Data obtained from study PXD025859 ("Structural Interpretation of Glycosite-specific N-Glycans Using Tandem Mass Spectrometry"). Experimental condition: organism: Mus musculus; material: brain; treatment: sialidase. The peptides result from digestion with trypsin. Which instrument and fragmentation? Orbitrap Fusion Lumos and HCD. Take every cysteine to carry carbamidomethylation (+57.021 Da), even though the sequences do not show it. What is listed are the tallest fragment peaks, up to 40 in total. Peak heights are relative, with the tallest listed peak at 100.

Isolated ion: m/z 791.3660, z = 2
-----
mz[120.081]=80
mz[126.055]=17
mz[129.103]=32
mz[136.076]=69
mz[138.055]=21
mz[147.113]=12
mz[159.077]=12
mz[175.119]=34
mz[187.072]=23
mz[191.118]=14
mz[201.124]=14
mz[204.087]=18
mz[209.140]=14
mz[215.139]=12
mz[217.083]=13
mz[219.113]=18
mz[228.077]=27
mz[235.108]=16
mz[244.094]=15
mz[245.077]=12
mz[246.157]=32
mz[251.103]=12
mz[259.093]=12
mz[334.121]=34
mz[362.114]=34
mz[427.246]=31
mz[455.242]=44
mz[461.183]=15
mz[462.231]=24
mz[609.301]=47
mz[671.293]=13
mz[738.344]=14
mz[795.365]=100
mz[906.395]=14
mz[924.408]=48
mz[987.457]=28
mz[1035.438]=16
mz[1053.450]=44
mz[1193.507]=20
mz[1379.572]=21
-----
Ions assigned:
imm F 120.081
b2+ 215.139
y2-H2O+ 235.108
b9+ 987.457
Plausible peptides:
1) LTGFHETSNINDFS (50%)